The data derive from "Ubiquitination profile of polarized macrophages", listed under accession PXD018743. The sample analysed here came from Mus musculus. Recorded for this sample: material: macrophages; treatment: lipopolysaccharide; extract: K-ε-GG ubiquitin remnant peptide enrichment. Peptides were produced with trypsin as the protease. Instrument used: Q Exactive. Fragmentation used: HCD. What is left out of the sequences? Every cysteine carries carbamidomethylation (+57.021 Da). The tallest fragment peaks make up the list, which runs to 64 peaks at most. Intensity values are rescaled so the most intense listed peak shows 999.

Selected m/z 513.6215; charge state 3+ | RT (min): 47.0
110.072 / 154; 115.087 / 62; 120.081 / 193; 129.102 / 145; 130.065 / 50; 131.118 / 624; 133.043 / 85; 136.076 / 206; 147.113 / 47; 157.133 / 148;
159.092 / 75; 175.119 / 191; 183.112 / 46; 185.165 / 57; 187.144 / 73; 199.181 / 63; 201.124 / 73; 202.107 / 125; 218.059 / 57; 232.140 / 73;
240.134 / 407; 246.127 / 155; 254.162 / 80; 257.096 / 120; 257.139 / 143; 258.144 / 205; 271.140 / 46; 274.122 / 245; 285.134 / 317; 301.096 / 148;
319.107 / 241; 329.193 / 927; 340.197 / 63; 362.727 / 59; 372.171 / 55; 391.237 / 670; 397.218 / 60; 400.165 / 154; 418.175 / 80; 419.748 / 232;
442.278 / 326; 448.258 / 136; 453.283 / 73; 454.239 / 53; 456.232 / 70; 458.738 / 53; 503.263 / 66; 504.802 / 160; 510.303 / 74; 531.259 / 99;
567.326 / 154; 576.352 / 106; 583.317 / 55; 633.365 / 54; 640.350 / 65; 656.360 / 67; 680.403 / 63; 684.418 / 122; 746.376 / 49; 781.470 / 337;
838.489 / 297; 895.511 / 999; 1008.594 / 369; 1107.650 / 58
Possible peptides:
1) LCGTVLGGPK(+114.04)LPGR: very high
Elemental formula: C66H115N21O19S | Mass error: +1.8 ppm | Explained intensity: 66% | Cleavages seen: 10 of 13 | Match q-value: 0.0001 | From protein: Cathepsin B (Ctsb, P10605) | Species: Mus musculus | Neutral mass: 1537.843 Da
Ions assigned: y1 = 175.119, y2 = 232.140, y3 = 329.193, y4 = 442.278, y5 = 684.418, y6 = 781.470, y6^2 = 391.237, y7 = 838.489, y7^2 = 419.748, y8 = 895.511, y8^2 = 448.258, y9 = 1008.594, y9^2 = 504.802, y12^2 = 633.365, b2 = 274.122, b5 = 531.259, a2 = 246.127, a5 = 503.263, int(TV-18) = 183.112, int(TV) = 201.124, int(CG) = 218.059, int(GTV-18) = 240.134, int(GTV) = 258.144, int(CGT-18) = 301.096, int(CGT) = 319.107, int(PK(+114.04)) = 340.197, int(GPK(+114.04)) = 397.218, int(CGTV) = 418.175, int(PK(+114.04)L) = 453.283, int(GGPK(+114.04)) = 454.239, int(GPK(+114.04)L) = 510.303, imm(C(cam)) = 133.043